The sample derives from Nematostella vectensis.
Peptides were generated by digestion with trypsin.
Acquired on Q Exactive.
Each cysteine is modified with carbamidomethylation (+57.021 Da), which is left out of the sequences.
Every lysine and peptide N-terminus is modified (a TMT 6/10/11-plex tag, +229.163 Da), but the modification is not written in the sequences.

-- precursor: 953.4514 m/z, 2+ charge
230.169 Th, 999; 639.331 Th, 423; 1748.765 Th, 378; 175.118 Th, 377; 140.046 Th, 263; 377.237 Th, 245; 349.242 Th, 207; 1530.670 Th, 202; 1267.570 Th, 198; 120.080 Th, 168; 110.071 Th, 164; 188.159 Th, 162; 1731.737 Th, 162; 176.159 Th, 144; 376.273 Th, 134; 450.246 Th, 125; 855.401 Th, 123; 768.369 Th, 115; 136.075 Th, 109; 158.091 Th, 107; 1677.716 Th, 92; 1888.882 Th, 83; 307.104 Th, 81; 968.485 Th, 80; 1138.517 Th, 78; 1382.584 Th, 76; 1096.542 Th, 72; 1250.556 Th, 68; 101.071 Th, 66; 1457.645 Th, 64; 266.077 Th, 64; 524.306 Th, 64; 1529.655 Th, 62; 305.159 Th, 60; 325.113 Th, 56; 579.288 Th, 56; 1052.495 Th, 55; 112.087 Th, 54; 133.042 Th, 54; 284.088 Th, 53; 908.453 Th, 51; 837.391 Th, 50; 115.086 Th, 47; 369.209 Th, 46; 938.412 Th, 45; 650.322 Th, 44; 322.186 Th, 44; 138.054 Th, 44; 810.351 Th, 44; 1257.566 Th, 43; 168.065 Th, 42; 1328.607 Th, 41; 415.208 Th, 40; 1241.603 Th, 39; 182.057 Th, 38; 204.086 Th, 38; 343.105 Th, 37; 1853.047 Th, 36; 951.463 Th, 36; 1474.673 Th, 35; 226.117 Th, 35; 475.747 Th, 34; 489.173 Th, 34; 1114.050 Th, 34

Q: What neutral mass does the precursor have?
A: 1904.888 Da = 2 × (m/z − 1.00728).

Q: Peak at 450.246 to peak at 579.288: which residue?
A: That is a gap of 129.042, so it matches glutamate (E) (residue mass 129.043).

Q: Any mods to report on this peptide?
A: Modifications to report: none.

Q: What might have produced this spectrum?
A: {"FFDESIQCAEQFR": "secure, 99%"}

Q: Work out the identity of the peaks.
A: 101.071 = Imm-Q; 112.087 = Imm-R-NH3; 120.080 = Imm-F; 133.042 = Imm-C(cam); 158.091 = y1-NH3; 175.118 = y1; 230.169 = whole tag; 305.159 = y2-NH3; 322.186 = y2; 349.242 = a1; 377.237 = b1; 450.246 = y3; 489.173 = int. QCAE; 524.306 = b2; 579.288 = y4; 639.331 = b3; 650.322 = y5; 768.369 = b4; 810.351 = y6; 837.391 = b5-H2O; 855.401 = b5; 938.412 = y7; 968.485 = b6; 1096.542 = b7; 1138.517 = y9; 1250.556 = y10-NH3; 1267.570 = y10; 1382.584 = y11; 1529.655 = y12

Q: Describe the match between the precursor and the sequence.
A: Since the calculated m/z is 953.4538, the error works out to -2.5 ppm.

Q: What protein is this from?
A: Uncharacterized protein (NEMVEDRAFT_v1g199871, A7RNV2), residues 167 to 179.

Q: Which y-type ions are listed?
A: y1, y2, y3, y4, y5, y6, y7, y9, y10, y11 and y12.

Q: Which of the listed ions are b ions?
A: b1, b2, b3, b4, b5, b6 and b7.